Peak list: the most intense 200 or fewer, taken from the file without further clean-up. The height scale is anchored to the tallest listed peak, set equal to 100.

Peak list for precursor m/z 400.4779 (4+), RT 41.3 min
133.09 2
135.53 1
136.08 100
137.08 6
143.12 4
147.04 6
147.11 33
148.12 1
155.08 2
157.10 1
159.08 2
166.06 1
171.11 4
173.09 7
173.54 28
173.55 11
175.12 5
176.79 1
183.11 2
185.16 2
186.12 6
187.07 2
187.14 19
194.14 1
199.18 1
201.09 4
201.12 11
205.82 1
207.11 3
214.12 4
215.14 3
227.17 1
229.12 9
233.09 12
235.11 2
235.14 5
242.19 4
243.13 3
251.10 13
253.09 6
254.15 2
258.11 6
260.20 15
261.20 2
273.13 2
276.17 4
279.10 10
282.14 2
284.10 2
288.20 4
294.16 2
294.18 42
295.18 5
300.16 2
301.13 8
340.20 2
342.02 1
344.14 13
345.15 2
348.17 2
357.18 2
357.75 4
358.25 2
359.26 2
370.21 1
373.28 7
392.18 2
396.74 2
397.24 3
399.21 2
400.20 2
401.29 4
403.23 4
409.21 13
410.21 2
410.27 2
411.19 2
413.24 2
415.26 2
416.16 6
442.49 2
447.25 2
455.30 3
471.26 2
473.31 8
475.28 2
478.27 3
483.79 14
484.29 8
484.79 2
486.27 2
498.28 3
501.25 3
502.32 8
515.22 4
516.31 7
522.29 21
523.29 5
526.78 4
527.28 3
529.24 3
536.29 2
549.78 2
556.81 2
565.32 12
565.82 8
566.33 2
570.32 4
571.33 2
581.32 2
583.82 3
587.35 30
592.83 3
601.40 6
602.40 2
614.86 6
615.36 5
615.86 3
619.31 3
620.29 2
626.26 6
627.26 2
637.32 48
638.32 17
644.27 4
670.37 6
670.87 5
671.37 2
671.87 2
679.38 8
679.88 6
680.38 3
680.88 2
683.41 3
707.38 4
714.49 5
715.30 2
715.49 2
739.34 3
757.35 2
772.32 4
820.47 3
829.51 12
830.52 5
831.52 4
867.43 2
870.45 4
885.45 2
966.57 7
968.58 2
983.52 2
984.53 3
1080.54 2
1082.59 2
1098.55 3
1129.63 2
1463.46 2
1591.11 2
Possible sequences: {"IGAEVYHN[Deamidated]LKNVIK": 0.99}
PTMs: deamidation on N8
Formula: C73H119N19O21
Precursor error: -0.2 ppm
Bond coverage: 12 of 13
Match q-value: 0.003
Order not shown by the fragments: I1-G2
Fragment annotation:
136.08 imm. Y
147.11 y1+
260.20 y2+
483.79 y8++
829.51 y7+
565.32 y9++
484.29 y8++ iso1
679.38 y11++
473.31 y4+
565.82 y9++ iso1
966.57 y8+
679.88 y11++ iso1
258.11 internal GAE
416.16 internal YHN[Deamidated]
601.40 y5+
670.37 y11-H2O++
614.86 y10++
137.08 imm. Y iso1
830.52 y7+ iso1
670.87 y11-H2O++ iso1
615.36 y10++ iso1
714.49 y6+
242.19 y2-H2O+
515.22 internal VYHN[Deamidated]
171.11 b2+
831.52 y7+ iso2
357.75 y6++
143.12 a2+
455.30 y4-H2O+
529.24 internal EVYH
680.38 y11++ iso2
615.86 y10++ iso2
359.26 y3+
300.16 internal AEV
484.79 y8++ iso2
671.37 y11-H2O++ iso2
1129.63 y9+
715.49 y6+ iso1
556.81 y9-NH3++
475.28 y8-NH3++
602.40 y5+ iso1
566.33 y9++ iso2
415.26 y7++
357.18 internal GAEV
282.14 internal AEV-H2O
392.18 internal EVY
261.20 y2+ iso1
400.20 internal VYH
671.87 y11-H2O++ iso3
680.88 y11++ iso3
358.25 y6++ iso1
148.12 y1+ iso1

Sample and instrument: The sample was prepared from Mus musculus. Recorded for this sample: material: macrophage protein extract; treatment: LPS stimulation overnight; dose: 500 ng/ml LPS; extract: immunoprecipitation with biotinylated monoclonal antibody. Proteolytic enzyme: trypsin. The mass spectrometer used was Orbitrap Fusion Lumos, with HCD as the fragmentation method.